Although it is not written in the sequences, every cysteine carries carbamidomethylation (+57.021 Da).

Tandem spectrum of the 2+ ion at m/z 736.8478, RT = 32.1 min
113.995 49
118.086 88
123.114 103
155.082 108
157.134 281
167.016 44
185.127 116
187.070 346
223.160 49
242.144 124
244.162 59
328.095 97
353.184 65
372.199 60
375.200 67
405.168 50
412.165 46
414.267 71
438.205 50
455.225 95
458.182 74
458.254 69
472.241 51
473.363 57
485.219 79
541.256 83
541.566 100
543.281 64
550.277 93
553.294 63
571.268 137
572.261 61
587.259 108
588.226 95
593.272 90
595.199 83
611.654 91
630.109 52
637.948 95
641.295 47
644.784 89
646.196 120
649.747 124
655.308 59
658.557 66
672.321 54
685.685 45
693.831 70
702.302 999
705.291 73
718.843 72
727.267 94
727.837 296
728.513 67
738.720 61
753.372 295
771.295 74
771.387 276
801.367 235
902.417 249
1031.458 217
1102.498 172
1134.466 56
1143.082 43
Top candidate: LAGEAETVPDDAER
Certainty: confident
Calculated mass: 1471.6791 Da; Precursor mass error: +1.3 ppm; Bond coverage: 7 of 13; Observed mass: 1471.681 Da
Fragment matches:
a(2): 157.134
b(2): 185.127
int. GE: 187.070
b(4)-H2O: 353.184
y(3): 375.200
b(6): 571.268
y(5)-NH3: 588.226
y(12)²⁺: 644.784
b(7): 672.321
y(6): 702.302
parent-H2O²⁺: 727.837
b(8)-H2O: 753.372
b(8): 771.387
y(7): 801.367
y(8): 902.417
y(9): 1031.458
y(10): 1102.498

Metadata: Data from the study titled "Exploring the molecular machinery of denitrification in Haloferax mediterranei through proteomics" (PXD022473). Species of origin: Haloferax mediterranei ATCC 33500. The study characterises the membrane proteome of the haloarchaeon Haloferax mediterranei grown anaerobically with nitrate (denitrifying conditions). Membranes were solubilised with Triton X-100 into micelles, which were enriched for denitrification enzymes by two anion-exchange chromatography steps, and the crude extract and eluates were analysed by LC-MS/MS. The proteins had been digested by trypsin. The spectra were recorded with CID fragmentation.